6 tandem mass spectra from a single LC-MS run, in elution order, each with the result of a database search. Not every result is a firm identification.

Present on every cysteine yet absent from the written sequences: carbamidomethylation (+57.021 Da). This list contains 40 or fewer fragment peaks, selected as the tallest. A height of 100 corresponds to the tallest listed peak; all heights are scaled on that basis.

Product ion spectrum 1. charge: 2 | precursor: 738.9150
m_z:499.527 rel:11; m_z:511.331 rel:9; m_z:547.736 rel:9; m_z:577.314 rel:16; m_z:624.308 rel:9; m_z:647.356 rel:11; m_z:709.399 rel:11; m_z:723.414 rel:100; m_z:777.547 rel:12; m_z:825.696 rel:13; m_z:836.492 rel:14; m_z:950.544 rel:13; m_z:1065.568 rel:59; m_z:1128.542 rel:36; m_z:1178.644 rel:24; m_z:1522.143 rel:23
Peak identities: 624.308 [b6-NH3] | 723.414 [y7] | 836.492 [y8] | 950.544 [y9] | 1065.568 [y10] | 1178.644 [y11]
Matches:
* IANLDNIPSHGVVK 90%
Modifications: none | Bond coverage: 5 of 13

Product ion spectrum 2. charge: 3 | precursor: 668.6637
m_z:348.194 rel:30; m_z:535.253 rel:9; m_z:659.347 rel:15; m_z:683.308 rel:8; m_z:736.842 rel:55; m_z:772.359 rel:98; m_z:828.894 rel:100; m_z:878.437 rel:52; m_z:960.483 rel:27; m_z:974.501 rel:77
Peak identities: no assignments
Matches: no reliable match

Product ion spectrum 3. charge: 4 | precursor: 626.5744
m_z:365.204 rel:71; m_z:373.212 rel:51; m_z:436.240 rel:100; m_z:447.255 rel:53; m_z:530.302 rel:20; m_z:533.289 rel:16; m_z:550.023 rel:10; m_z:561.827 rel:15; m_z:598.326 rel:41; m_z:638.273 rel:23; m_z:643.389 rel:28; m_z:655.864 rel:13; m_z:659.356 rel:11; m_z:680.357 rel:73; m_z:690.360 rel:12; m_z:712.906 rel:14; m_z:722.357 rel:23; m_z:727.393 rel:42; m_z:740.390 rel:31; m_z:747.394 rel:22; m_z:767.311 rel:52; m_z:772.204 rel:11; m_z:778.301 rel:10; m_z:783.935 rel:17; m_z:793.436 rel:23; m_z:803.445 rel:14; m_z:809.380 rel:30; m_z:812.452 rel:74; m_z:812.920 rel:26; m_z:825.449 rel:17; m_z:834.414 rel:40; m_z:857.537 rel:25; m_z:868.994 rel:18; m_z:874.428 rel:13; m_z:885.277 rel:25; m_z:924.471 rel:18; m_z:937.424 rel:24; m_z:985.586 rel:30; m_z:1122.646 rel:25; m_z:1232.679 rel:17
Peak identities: 530.302 [y5] | 561.827 [y10(2+)] | 638.273 [b6] | 643.389 [y6] | 727.393 [y13(2+)] | 767.311 [b7] | 783.935 [y14(2+)] | 803.445 [y15-H2O(2+)] | 812.452 [y15(2+)] | 857.537 [y8] | 868.994 [y16(2+)] | 937.424 [b9] | 985.586 [y9] | 1122.646 [y10]
Matches:
* HAGGPW[Dioxidation]ELGLTETHQTLIANGLR 35%

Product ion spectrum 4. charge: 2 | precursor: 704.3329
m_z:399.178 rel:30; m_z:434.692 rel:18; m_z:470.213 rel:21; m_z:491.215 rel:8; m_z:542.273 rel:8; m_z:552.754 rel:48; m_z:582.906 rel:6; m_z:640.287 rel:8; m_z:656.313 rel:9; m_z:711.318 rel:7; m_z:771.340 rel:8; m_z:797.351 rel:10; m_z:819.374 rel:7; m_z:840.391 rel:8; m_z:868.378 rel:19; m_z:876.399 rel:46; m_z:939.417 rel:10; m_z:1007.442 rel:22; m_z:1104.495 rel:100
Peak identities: 542.273 [y5] | 552.754 [y11(2+)] | 656.313 [y7] | 819.374 [y8] | 876.399 [y9] | 1007.442 [y10] | 1104.495 [y11]
Matches:
* FGVPMGYGGPHAAF 90%
Modifications: none | Bond coverage: 6 of 13

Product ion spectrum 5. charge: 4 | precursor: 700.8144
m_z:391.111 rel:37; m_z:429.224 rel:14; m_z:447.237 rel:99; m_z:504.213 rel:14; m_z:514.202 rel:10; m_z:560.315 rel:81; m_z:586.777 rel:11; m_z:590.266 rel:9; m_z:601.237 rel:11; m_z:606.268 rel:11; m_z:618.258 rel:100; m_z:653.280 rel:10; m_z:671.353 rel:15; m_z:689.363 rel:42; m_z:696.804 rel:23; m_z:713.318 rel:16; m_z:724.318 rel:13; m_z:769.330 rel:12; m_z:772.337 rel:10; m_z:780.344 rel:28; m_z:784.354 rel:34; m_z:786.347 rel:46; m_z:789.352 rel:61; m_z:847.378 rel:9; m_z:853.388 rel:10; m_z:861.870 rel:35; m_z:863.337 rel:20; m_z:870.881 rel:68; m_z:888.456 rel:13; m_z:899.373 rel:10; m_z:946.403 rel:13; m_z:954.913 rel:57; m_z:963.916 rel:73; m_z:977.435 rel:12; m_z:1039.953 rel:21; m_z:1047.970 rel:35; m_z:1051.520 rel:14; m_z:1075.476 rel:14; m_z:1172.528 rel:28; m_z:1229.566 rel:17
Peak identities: 429.224 [y4-H2O] | 447.237 [y4] | 504.213 [b4] | 560.315 [y5] | 618.258 [b5] | 713.318 [y6] | 784.354 [y7] | 786.347 [b7] | 1075.476 [y9] | 1172.528 [y10]
Matches:
* NIM[Oxidation]ENPAWYTQYTPYQAEISQGR plus an aluminium ion in place of three protons (+23.958 Da), site not determined 40%

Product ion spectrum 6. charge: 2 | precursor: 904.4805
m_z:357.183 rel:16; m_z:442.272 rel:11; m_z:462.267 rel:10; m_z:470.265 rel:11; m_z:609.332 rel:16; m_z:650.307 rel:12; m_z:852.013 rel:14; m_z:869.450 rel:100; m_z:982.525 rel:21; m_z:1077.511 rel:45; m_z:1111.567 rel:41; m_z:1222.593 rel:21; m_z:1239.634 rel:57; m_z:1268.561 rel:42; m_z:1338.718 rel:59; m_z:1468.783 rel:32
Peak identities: 357.183 [EVQ internal] | 442.272 [a5] | 462.267 [y4] | 470.265 [b5] | 609.332 [y5] | 869.450 [y7] | 982.525 [y8] | 1111.567 [y9] | 1222.593 [y10-NH3] | 1239.634 [y10] | 1338.718 [y11]
Matches:
* LGVAEVQELP[Oxidation]FFDTVK 40%

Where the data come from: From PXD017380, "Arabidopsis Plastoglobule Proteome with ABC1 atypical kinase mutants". Taxon: Arabidopsis thaliana. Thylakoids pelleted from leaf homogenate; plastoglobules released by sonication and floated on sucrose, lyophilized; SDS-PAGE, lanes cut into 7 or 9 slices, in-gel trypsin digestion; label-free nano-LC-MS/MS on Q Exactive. Sample conditions: strain: Col-0; time: 2.5 weeks growth; medium: soil, 16 hour photoperiod. The proteins were cleaved with trypsin. The instrument was Q Exactive.